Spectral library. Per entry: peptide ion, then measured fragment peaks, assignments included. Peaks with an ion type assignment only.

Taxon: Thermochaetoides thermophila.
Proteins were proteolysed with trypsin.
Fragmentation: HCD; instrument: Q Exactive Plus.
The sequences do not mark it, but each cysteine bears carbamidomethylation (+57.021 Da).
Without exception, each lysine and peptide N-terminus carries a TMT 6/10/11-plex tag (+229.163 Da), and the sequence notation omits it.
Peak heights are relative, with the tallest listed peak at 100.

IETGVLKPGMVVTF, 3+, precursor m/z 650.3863
120.081,11% <imm. F>
155.081,6% <internal PG>
166.086,18% <y(1)>
201.123,5% <internal VT>
230.170,18% <whole tag>
267.133,25% <y(2)>
286.121,11% <internal PGM>
343.253,5% <b(1)>
385.189,11% <internal PGMV>
471.347,3% <internal LK>
472.296,5% <b(2)>
484.258,4% <internal PGMVV>
600.391,100% <b(7)^2+>
630.365,10% <b(4)>
677.429,18% <b(9)^2+>
742.948,52% <b(10)^2+>
750.384,4% <y(7)>
792.483,55% <b(11)^2+>
842.017,21% <b(12)^2+>
842.518,25% <b(6)>
883.534,3% <b(13)-H2O^2+>
892.543,3% <b(13)^2+>
Certainty: high, 99%

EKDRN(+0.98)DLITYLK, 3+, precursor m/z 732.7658
230.170,48% <whole tag>
376.275,57% <y(1)>
489.358,23% <y(2)>
551.815,36% <b(5)^2+>
600.817,16% <b(6)-NH3^2+>
609.329,100% <b(6)^2+>
652.423,15% <y(3)>
683.399,31% <y(9)^2+>
726.762,31% <p-H2O^3+>
727.093,77% <p-NH3^3+>
753.470,29% <y(4)>
831.498,21% <b(3)>
854.469,17% <b(10)^2+>
979.638,43% <y(6)>
1094.663,17% <y(7)>
Certainty: high, 99%

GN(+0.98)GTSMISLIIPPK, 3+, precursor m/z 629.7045
104.053,6% <imm. M>
183.112,4% <internal IS-H2O>
201.123,2% <internal IS>
230.170,4% <whole tag>
237.167,3% <y(2)^2+>
285.693,23% <y(3)^2+>
376.275,45% <y(1)>
402.217,8% <b(2)>
473.327,34% <y(2)>
552.369,4% <y(3)-H2O>
560.287,3% <b(4)>
570.380,100% <y(3)>
647.318,18% <b(5)>
683.464,16% <y(4)>
750.363,2% <a(6)>
760.348,3% <b(6)-H2O>
778.359,37% <b(6)>
796.547,2% <y(5)>
891.443,8% <b(7)>
960.464,42% <b(8)-H2O>
978.475,21% <b(8)>
1063.562,4% <a(9)>
1073.548,6% <b(9)-H2O>
1091.558,24% <b(9)>
1204.642,9% <b(10)>
1317.722,2% <b(11)>
Certainty: high, 98%